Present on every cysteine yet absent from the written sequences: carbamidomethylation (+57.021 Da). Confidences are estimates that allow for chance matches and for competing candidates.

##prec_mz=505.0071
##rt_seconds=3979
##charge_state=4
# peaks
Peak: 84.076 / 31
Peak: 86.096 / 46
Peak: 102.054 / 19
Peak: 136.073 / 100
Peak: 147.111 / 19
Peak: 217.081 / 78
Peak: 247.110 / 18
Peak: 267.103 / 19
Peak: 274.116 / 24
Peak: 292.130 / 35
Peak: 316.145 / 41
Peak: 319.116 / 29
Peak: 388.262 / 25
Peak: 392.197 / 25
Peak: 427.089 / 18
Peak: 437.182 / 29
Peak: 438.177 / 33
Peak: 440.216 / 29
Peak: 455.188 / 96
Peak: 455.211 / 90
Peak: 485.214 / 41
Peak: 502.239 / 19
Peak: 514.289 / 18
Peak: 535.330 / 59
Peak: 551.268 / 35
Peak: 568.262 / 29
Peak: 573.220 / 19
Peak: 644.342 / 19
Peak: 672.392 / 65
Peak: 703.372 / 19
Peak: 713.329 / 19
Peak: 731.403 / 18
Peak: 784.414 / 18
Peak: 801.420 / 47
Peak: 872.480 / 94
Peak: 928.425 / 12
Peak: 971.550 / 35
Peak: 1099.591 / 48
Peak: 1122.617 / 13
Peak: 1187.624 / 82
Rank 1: QYYIYVSEVAEHFAGLK (0.99)
Monoisotopic mass: 2015.9993 Da
From protein: Heme oxygenase HugZ (hugZ, O25087)
Species: Helicobacter pylori
Order not fixed by the main ion series: Q1-Y2, I4-V6, S7-E8, A14-L16
Fragment ions: 147.111 [y1], 388.262 [y4], 535.330 [y5], 672.392 [y6], 801.420 [y7], 872.480 [y8], 971.550 [y9], 1187.624 [y11], 292.130 [b2], 455.188 [b3], 784.414 [y7-NH3], 274.116 [b2-H2O], 437.182 [b3-H2O], 438.177 [b3-NH3], 713.329 [b5-H2O], 86.096 [Imm-L/I], 136.073 [Imm-Y]

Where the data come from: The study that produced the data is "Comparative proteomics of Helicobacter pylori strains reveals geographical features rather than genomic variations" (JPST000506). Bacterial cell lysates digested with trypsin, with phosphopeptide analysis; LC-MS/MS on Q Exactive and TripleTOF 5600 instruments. Conditions of this sample: organism: Helicobacter pylori. Digestion was done with trypsin.